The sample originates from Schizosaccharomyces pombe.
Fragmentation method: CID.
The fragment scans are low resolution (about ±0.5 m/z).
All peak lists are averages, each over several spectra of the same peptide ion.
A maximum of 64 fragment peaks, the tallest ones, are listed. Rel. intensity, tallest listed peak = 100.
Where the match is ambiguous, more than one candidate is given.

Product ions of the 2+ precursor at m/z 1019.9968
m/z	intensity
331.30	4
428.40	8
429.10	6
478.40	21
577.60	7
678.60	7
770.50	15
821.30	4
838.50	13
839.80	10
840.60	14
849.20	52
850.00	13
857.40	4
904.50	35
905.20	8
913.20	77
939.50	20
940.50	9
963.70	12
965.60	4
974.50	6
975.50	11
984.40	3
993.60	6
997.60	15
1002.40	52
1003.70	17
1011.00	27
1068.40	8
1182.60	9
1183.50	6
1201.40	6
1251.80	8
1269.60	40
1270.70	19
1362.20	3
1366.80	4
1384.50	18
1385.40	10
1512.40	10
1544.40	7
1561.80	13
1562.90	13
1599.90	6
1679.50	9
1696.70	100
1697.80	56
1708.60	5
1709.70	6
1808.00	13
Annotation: {"y15": 1696.70, "y16 2+": 913.20, "y15 13C": 1697.80, "y15 2+": 849.20, "y11": 1269.60, "b16 2+": 904.50, "precursor-H2O 2+": 1011.00, "y4": 478.40, "y8": 939.50, "y11 13C": 1270.70, "y12": 1384.50, "b7": 770.50, "b8-NH3": 840.60, "b14 13C": 1562.90, "y7": 838.50, "b16": 1808.00, "b14": 1561.80, "y17 2+": 963.70, "y12 13C": 1385.40, "y8 13C": 940.50, "y10": 1182.60, "y9": 1068.40, "y5": 577.60, "y6": 678.60, "y14": 1599.90, "b11": 1201.40, "y3": 331.30, "b8": 857.40, "y7-NH3": 821.30, "y12-H2O": 1366.80}
Sequence: ITKPSQDSNETC[Carbamidomethyl]TVFVGR
Reliability: 99%
Molecular formula: C85H139N25O31S
Calculated mass: 2037.9790 Da
Intensity explained: 75%
Taxon: Schizosaccharomyces pombe
Stretches of unproven order: S5-Q6, G17-R18